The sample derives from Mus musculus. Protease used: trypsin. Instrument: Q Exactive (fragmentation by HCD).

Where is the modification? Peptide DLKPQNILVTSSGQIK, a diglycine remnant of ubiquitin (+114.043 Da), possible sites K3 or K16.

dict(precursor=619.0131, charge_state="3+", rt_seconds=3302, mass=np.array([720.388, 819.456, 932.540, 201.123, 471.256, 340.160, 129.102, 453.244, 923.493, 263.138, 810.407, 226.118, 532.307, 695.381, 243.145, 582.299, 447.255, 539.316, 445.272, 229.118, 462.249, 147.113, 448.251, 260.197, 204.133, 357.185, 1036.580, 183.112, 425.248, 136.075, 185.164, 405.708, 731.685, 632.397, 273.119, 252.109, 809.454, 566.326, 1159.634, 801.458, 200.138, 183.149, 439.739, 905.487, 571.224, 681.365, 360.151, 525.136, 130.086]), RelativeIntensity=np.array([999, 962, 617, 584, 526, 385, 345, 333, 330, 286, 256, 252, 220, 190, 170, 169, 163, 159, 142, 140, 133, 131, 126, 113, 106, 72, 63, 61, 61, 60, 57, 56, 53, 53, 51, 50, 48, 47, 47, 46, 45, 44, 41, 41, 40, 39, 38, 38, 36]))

DLK(+114.04)PQNILVTSSGQIK, modified at K3. Fits K3, not K16: y7 at 720.388, y8 at 819.456 and y9 at 932.540.

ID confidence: confident, 99%
Fragment matches:
m/z 147.113: y1 +K
m/z 260.197: y2 +I
m/z 445.272: y4 +GQ
m/z 532.307: y5 +S
m/z 720.388: y7 +TS
m/z 819.456: y8 +V
m/z 932.540: y9 +L
m/z 229.118: b2 +DL
m/z 471.256: b3 +K(+114.04)
m/z 810.407: b6 +PQN
m/z 405.708: b6 2+
m/z 923.493: b7 +I
m/z 462.249: b7 2+
m/z 1036.580: b8 +L
m/z 129.102: y1-H2O
m/z 130.086: y1-NH3
m/z 453.244: b3-H2O
m/z 905.487: b7-H2O
m/z 201.123: a2
m/z 226.118: int PQ
m/z 273.119: int SGQ
m/z 340.160: int PQN
m/z 360.151: int SSGQ
m/z 566.326: int PQNIL
m/z 582.299: int K(+114.04)PQN